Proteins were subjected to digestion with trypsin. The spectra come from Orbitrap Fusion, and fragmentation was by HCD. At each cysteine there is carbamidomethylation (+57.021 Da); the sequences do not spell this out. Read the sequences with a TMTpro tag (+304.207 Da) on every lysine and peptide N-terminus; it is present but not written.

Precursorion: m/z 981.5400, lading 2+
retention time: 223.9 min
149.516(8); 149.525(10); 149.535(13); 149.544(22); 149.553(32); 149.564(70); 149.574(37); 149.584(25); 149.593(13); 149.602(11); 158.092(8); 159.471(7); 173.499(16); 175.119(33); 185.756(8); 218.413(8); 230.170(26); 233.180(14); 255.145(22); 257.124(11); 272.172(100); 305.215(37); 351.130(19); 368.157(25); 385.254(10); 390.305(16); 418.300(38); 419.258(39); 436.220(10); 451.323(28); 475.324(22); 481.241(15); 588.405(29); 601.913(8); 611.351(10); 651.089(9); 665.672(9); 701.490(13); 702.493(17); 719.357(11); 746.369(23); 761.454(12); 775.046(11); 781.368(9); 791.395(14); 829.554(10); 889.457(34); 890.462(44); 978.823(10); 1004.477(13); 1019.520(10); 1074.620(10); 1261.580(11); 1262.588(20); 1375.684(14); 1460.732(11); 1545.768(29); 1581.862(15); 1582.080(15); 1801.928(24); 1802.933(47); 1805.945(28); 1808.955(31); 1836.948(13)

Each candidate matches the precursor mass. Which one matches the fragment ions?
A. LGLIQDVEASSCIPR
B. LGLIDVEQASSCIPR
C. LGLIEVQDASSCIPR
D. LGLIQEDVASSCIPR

Which one? D, LGLIQEDVASSCIPR. Ion types: b and y; matched: 10 for A, 9 for B, 9 for C and 12 for D.

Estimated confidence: confident
Peak identities: 158.092: y1-NH3+, 175.119: y1+, 255.145: y2-NH3+, 272.172: y2+, 305.215: cleaved tag, 385.254: y3+, 390.305: a1+, 418.300: b1+, 436.220: y8-H2O++, 475.324: b2+, 588.405: b3+, 701.490: b4+, 719.357: y6+, 829.554: b5+, 889.457: y8+, 1004.477: y9+, 1261.580: y11+